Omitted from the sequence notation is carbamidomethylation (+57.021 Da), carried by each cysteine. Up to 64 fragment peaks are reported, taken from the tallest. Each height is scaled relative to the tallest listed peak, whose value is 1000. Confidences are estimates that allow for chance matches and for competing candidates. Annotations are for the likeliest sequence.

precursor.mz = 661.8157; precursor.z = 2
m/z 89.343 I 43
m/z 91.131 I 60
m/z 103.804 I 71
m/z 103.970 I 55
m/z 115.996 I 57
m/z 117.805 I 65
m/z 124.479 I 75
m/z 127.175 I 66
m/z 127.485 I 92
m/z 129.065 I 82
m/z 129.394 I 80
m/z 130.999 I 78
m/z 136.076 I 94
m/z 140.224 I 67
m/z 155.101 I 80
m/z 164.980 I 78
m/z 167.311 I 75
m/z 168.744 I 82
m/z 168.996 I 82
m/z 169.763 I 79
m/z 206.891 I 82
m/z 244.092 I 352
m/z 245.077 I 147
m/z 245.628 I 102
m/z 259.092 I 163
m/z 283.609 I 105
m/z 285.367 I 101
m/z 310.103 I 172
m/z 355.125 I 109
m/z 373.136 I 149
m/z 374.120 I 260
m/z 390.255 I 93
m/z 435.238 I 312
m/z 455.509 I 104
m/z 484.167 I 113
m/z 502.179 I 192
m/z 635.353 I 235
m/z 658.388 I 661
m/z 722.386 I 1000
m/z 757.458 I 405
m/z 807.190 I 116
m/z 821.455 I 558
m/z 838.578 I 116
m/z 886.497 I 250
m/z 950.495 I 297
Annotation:
- y3, 435.238
- y5, 635.353
- y6, 722.386
- y7, 821.455
- y8, 950.495
- b2, 129.065
- b3, 244.092
- b4, 373.136
- b5, 502.179
- y6-CH4SO, 658.388
- y7-CH4SO, 757.458
- y8-CH4SO, 886.497
- b4-H2O, 355.125
- b5-H2O, 484.167
- int DE, 245.077
- int EE, 259.092
- int DEE, 374.120
Top candidate: AGDEEVSSILM[+15.9949]R
Match confidence: high, 99%
Mass error: -1.2 ppm
Matched intensity: 69%
Cleavages seen: 7 of 11
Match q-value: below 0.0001
Measured neutral mass: 1321.617 Da
Order not shown by the fragments: A1-G2, S8-I9, L10-R12

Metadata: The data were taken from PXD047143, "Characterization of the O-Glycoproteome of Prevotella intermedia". The sample was prepared from Prevotella intermedia ATCC 25611 = DSM 20706. Sample conditions: strain: ATCC 25611. For digestion, trypsin was used. Mass spectrometer used: Orbitrap Fusion Lumos.